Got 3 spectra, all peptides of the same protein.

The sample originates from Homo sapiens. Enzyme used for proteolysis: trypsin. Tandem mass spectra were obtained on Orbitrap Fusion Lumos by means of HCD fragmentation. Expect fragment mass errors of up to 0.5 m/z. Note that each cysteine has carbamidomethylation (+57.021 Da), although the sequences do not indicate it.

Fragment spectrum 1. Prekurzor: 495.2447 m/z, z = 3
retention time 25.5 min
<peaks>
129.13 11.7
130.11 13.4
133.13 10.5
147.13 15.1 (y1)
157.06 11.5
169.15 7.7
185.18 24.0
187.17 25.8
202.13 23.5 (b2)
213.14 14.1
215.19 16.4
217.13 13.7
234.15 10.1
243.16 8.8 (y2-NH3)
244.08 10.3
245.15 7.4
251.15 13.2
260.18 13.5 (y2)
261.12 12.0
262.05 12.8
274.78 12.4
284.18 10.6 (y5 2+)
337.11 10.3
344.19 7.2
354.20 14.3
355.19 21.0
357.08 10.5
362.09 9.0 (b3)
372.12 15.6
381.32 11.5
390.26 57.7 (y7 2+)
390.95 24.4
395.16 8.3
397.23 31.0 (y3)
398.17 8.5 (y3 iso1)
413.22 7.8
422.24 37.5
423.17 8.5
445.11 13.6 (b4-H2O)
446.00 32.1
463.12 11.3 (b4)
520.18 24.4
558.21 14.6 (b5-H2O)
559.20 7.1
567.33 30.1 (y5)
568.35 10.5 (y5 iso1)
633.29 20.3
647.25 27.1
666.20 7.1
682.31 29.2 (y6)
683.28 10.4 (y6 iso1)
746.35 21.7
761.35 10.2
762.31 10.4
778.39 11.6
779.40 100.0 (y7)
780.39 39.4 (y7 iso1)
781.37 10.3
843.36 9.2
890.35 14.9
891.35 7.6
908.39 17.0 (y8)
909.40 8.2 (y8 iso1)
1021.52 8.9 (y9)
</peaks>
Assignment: SNCTIEPDAVHIK
Estimated confidence: very strong

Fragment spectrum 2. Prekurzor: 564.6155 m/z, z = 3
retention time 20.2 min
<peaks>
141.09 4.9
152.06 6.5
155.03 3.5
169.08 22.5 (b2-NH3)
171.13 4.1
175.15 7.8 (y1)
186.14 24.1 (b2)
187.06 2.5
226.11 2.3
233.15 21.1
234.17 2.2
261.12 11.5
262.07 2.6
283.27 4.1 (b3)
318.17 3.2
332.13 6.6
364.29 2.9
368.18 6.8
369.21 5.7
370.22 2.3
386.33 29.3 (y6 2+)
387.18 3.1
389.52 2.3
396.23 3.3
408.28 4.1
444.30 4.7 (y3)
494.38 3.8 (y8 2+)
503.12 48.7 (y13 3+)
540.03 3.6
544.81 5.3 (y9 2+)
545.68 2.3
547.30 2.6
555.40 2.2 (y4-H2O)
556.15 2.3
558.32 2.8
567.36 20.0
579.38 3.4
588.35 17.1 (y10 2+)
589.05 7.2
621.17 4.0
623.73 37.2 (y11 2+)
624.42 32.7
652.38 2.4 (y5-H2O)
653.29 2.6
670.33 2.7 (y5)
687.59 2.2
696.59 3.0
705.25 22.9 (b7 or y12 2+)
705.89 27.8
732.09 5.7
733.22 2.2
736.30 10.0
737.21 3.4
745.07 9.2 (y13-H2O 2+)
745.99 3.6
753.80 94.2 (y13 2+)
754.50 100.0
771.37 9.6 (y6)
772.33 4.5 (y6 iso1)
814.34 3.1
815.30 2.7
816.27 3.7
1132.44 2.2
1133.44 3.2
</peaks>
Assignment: GQPYASTTDTPELRR
Estimated confidence: very strong

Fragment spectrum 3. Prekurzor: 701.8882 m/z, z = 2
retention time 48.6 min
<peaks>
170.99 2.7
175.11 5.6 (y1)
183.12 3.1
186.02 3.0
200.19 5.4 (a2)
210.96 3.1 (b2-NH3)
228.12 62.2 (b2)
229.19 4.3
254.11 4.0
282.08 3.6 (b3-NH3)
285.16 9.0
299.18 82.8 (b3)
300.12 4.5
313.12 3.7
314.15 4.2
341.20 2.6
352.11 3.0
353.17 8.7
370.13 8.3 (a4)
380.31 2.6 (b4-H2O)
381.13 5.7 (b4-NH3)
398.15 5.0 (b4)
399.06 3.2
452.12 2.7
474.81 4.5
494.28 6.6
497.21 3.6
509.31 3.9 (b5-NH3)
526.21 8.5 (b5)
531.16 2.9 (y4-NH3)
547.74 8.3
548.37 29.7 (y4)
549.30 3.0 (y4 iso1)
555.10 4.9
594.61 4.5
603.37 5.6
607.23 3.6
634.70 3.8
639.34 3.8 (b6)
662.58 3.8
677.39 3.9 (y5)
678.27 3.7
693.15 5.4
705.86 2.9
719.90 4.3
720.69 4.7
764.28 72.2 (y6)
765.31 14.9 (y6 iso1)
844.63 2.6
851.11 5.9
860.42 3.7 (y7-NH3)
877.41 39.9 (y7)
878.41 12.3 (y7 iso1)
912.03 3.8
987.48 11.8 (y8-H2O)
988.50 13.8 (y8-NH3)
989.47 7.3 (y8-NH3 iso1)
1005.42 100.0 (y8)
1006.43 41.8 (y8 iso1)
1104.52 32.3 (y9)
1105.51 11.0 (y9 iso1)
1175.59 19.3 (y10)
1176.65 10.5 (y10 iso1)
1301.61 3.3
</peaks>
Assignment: INAVQISEPLYR
Estimated confidence: very strong

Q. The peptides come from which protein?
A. Nebulin (NEB, P20929).